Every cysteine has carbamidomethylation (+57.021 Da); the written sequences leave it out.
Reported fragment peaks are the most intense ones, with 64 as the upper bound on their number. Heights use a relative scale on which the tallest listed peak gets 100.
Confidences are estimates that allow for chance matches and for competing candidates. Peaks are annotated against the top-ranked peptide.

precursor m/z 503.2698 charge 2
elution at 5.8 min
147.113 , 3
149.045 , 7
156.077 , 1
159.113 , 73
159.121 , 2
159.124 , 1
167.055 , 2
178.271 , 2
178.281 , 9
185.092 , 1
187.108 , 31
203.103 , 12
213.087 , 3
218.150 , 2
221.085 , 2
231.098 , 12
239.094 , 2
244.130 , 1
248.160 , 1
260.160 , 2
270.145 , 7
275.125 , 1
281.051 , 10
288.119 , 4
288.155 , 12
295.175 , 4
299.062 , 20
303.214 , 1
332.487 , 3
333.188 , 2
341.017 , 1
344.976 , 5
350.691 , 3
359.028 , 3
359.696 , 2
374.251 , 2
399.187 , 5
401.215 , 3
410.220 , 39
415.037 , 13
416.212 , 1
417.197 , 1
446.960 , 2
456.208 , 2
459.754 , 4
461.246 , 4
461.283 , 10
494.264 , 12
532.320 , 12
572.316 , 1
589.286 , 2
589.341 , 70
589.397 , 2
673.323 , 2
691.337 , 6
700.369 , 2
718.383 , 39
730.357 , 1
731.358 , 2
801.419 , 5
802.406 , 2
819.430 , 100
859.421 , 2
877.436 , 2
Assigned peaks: y1 +K at 147.113, y2 +R at 303.214, y3 +A at 374.251, y4 +S at 461.283, y5 +A at 532.320, y6 +G at 589.341, y6 2+ at 295.175, y7 +E at 718.383, y7 2+ at 359.696, y8 +T at 819.430, y8 2+ at 410.220, y9 2+ +V at 459.754, b2 +SV at 187.108, b3 +T at 288.155, b4 +E at 417.197, b9 at 859.421, y6-NH3 at 572.316, y7-H2O at 700.369, y7-H2O 2+ at 350.691, y8-H2O at 801.419, y8-NH3 at 802.406, y8-H2O 2+ at 401.215, b3-H2O at 270.145, b4-H2O at 399.187, b5-H2O at 456.208, a2 at 159.113, a3 at 260.160, p-H2O 2+ at 494.264, internal-TE-CO at 203.103, internal-TE-H2O at 213.087, internal-TE at 231.098, internal-TEG at 288.119
Peptide candidates:
* SVTEGASARK	confident
Elemental formula: C40H72N14O16; Theoretical neutral mass: 1004.5251 Da; Error: -0.0 ppm; Explained intensity: 80%; Bond coverage: 9 of 9; Protein: Parafibromin (CDC73, Q6P1J9); Protein positions: 322-331; Organism: Homo sapiens; Measured neutral mass: 1004.525 Da; Order taken from the database: none

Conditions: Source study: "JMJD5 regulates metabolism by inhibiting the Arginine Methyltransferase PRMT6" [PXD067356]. Organisms in this study: Homo sapiens and Mus musculus. Sample conditions: genotype: JMJD5 catalytically dead mutant. The digestion used trypsin. The measurements used Orbitrap Fusion Lumos as the mass spectrometer and HCD for fragmentation.